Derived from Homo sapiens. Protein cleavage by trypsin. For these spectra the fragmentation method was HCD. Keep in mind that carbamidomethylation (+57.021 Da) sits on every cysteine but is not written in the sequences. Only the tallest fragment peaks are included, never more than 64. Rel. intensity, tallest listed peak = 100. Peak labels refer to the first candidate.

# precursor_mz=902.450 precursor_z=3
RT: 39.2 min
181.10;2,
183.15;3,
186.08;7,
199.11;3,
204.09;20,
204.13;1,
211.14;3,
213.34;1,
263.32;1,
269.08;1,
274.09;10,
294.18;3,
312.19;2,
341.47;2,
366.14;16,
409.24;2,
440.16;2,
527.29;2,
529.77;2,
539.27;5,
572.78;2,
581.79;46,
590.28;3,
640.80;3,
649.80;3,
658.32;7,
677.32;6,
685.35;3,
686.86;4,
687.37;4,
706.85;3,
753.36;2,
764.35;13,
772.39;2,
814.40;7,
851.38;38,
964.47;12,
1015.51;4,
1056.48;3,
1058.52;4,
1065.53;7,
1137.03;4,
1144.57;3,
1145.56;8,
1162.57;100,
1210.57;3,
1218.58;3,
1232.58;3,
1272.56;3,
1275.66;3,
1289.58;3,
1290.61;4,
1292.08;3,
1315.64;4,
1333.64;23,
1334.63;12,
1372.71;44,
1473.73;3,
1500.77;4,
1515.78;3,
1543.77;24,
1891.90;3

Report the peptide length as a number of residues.
25 amino acid residues.

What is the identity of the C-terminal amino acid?
Arginine (R).

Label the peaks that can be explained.
181.10 TP-18 internal
183.15 PL-28 internal
199.11 TP internal
211.14 PL internal
294.18 TPL-18 internal
312.19 TPL internal
409.24 TPLP internal
527.29 b4
529.77 b9(2+)
572.78 y11-18(2+)
581.79 y11(2+)
590.28 y5
658.32 b12-18(2+)
677.32 y6
686.86 y13(2+)
687.37 y13(2+) iso1
706.85 b13-18(2+)
764.35 y7
772.39 b14(2+)
814.40 b7
851.38 y8
964.47 y9
1058.52 b9
1065.53 y10
1144.57 y11-18
1145.56 b10
1162.57 y11
1218.58 y23(2+)
1232.58 b11
1275.66 y12
1315.64 b12-18
1333.64 b12
1372.71 y13
1473.73 y14
1543.77 b14
1891.90 y18

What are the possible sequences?
1. LREQGTESR(cit)SSTPLPTISSSAENTR (0.99)

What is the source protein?
Lamina-associated polypeptide 2, isoform alpha (TMPO, P42166), residues 149 to 173.

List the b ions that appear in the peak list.
b4, b7, b9, b10, b11, b12 and b14.

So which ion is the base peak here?
m/z 1162.57 is assigned as y11, that is, the last 11 residues (PTISSSAENTR), charge 1+.

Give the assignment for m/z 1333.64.
The ion at m/z 1333.64 is b12, corresponding to the first 12 residues (LREQGTESRSST), charge 1+.